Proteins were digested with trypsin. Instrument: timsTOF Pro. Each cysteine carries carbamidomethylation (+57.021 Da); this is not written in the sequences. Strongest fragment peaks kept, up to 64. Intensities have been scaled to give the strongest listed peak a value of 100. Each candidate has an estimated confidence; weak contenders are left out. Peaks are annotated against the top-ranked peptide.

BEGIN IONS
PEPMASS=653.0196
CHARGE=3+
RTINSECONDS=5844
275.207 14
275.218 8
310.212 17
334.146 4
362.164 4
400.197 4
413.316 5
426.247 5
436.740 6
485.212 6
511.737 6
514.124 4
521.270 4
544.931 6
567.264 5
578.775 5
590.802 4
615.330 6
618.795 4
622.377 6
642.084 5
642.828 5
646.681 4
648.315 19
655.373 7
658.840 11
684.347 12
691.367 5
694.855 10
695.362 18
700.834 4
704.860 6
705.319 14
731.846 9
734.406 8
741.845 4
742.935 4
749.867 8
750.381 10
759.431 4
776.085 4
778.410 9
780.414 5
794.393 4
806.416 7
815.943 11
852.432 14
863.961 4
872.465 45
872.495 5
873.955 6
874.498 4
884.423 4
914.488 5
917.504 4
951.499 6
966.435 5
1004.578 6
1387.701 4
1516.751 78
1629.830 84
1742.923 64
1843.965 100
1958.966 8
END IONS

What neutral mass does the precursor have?
Evaluating 3 × (m/z − 1.00728) gives 1956.037 Da.

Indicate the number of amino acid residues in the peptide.
It contains 17 residues.

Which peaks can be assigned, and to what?
y2 at 275.21, b3-H2O at 310.21, y4 at 521.27, y16^3 at 615.33, y11^2 at 658.84, y13-H2O^2 at 749.87, y14-H2O^2 at 806.42, y7 at 852.43, y8 at 951.50, y12 at 1387.70, y13 at 1516.75, y14 at 1629.83, y15 at 1742.92, y16 at 1843.97

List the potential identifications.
{"ITLIEALDHVLSMMDKK": 0.99}